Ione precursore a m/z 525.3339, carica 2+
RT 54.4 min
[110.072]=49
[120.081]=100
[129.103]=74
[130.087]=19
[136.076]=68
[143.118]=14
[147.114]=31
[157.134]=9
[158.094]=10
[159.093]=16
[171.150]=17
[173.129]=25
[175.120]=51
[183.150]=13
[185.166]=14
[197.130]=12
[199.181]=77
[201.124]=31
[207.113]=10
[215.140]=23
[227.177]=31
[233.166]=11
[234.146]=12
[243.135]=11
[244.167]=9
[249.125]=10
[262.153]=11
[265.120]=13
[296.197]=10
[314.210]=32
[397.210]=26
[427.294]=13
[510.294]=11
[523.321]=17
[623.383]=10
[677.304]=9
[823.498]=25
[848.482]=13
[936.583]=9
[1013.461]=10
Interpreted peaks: 147.114 is y1 +K | 234.146 is y2 +S | 397.210 is y3 +Y | 510.294 is y4 +I | 623.383 is y5 +L | 823.498 is y7 +SI | 936.583 is y8 +L | 227.177 is b2 +IL | 314.210 is b3 +S | 427.294 is b4 +I | 129.103 is y1-H2O | 130.087 is y1-NH3 | 296.197 is b3-H2O | 199.181 is a2 | 136.076 is Imm-Y
Putative peptide: ILSILIYSK (0.98)
Modified residues: none
Elemental formula: C51H88N10O13
Monoisotopic mass: 1048.6532 Da
Bond coverage: 8 of 8
Order not shown by the fragments: none

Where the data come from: Protease: trypsin. Fragmentation by HCD.